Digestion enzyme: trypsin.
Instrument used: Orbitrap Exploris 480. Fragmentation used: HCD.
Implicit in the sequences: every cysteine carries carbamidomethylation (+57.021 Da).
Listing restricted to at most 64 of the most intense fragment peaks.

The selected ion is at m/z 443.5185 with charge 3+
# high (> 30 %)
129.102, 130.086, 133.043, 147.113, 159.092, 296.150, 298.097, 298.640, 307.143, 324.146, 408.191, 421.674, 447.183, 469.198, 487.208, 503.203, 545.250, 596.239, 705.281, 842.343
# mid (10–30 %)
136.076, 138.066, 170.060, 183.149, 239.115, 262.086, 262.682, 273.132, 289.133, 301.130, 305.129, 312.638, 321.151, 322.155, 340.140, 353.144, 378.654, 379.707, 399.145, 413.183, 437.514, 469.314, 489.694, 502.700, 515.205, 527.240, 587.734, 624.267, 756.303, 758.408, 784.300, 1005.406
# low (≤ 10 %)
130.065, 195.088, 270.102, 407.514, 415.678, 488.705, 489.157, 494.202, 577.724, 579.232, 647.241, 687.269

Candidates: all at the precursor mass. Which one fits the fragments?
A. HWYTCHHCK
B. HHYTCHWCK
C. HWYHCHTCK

C, peptide HWYHCHTCK. Matched b and y ions by option: 9 for A, 4 for B and 17 for C.

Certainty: 0.99
Matched peaks:
147.113  y1
307.143  y2
408.191  y3
545.250  y4
273.132  y4^2
705.281  y5
353.144  y5^2
842.343  y6
421.674  y6^2
1005.406  y7
503.203  y7^2
596.239  y8^2
324.146  b2
487.208  b3
624.267  b4
312.638  b4^2
784.300  b5
129.102  y1-H2O
130.086  y1-NH3
289.133  y2-H2O
527.240  y4-H2O
687.269  y5-H2O
494.202  y7-H2O^2
587.734  y8-NH3^2
469.198  b3-H2O
502.700  b7-H2O^2
296.150  a2
756.303  a5
437.514  p-H2O^3
239.115  internal HT
262.086  internal TC
270.102  internal HC-CO
298.097  internal HC
301.130  internal YH
399.145  internal CHT
647.241  internal WYHC
133.043  Imm-C(cam)
136.076  Imm-Y
159.092  Imm-W